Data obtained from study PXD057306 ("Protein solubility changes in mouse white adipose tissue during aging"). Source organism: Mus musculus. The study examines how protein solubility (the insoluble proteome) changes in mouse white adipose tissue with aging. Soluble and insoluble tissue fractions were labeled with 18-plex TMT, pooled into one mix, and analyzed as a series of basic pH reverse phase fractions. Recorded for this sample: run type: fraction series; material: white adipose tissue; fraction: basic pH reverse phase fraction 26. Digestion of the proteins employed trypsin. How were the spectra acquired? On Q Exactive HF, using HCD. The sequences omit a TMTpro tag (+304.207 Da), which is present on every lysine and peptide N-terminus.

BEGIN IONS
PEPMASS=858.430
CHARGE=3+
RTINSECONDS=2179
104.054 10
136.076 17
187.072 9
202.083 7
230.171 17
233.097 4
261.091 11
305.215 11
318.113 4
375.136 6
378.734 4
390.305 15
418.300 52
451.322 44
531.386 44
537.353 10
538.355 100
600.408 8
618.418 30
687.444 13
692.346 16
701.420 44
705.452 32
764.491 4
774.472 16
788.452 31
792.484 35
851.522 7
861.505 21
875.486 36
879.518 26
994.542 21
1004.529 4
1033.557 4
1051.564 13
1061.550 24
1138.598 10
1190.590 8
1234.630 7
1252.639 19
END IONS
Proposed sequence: IISSSSDGSNMEGESSYSK
How sure: very strong
Chemical formula: C94[13C]14H175N23[15N]4O42S
Calculated mass: 2572.2460 Da
Matched intensity: 94%
Backbone bonds with an ion: 18 of 18
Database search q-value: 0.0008
Protein match: Seminal vesicle secretory protein 4 (Svs4, P18419)
Species: Mus musculus
Matched peaks: 104.054 [imm(M)], 136.076 [imm(Y)], 187.072 [int EG], 202.083 [int SN], 233.097 [int ME-CO], 261.091 [int ME], 305.215 [whole tag], 318.113 [int MEG], 375.136 [int NME], 390.305 [a1], 418.300 [b1], 451.322 [y1], 531.386 [b2], 538.355 [y2], 600.408 [b3-H2O], 618.418 [b3], 687.444 [b4-H2O], 701.420 [y3], 705.452 [b4], 764.491 [a5], 774.472 [b5-H2O], 788.452 [y4], 792.484 [b5], 851.522 [a6], 861.505 [b6-H2O], 875.486 [y5], 879.518 [b6], 994.542 [b7], 1004.529 [y6], 1033.557 [b8-H2O], 1051.564 [b8], 1061.550 [y7], 1138.598 [b9], 1190.590 [y8], 1234.630 [b10-H2O], 1252.639 [b10]